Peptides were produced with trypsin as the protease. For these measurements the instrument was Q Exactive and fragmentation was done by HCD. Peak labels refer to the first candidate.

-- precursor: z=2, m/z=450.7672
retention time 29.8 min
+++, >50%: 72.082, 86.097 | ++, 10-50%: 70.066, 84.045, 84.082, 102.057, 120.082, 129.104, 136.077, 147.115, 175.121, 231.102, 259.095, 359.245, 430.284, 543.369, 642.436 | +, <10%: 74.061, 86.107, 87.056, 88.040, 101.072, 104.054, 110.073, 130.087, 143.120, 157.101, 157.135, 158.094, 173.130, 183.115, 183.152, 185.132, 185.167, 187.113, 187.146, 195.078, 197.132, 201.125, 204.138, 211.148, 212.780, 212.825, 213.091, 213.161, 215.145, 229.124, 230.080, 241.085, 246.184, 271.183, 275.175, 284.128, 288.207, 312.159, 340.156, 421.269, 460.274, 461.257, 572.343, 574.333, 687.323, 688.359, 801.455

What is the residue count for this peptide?
It contains 8 residues.

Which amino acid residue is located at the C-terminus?
Arginine, R.

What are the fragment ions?
175.121 is y(1) +R | 288.207 is y(2) +I | 359.245 is y(3) +A | 430.284 is y(4) +A | 543.369 is y(5) +L | 642.436 is y(6) +V | 259.095 is b(2) +EE | 158.094 is y(1)-NH3 | 271.183 is y(2)-NH3 | 241.085 is b(2)-H2O | 340.156 is b(3)-H2O | 102.057 is a(1) | 231.102 is a(2) | 157.135 is internal LA-CO | 185.132 is internal LA | 185.167 is internal VL-CO | 213.161 is internal VL | 72.082 is imm. V | 84.045 is imm. E-H2O | 86.097 is imm. L/I

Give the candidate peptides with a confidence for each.
1. EEVLAAIR (confident, 99%)